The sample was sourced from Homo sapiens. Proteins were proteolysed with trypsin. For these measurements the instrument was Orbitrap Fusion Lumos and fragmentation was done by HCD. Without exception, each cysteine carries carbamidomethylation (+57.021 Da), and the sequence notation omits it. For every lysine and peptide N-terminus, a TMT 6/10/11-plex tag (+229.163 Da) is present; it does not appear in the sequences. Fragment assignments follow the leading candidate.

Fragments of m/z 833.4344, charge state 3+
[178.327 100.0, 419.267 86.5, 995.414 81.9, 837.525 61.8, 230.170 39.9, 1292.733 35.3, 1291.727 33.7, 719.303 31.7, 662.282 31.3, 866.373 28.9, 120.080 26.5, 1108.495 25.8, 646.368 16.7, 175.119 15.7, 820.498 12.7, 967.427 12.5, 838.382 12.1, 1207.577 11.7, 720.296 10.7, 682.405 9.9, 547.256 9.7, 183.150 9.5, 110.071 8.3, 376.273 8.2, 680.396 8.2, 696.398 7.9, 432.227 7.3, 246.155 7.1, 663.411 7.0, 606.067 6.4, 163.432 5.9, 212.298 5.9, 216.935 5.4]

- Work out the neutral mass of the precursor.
  2497.281 Da, calculated as (m/z − 1.00728) × 3.

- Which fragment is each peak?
  175.119 [y1 +R], 837.525 [y5], 419.267 [y5 2+], 1291.727 [y9], 646.368 [y9 2+], 432.227 [b2 +SD], 547.256 [b3 +D], 662.282 [b4 +D], 719.303 [b5 +G], 866.373 [b6 +F], 995.414 [b7 +E], 1108.495 [b8 +I], 1207.577 [b9 +V], 820.498 [y5-NH3], 838.382 [a6], 663.411 [int(PAKH)], 110.071 [Imm-H], 120.080 [Imm-F], 230.170 [whole tag], 1292.733 [y9 13C]

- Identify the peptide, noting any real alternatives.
  #1 SDDDGFEIVPIEDPAKHR (confident, 99%)

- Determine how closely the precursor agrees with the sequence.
  Error in ppm: -1.6 (calculated m/z 833.4358).

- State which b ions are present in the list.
  b2, b3, b4, b5, b6, b7, b8 and b9.

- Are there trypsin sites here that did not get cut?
  The count is 1, after K16.

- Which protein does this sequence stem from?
  pre-rRNA 2'-O-ribose RNA methyltransferase FTSJ3 (FTSJ3, Q8IY81), residues 644 to 661.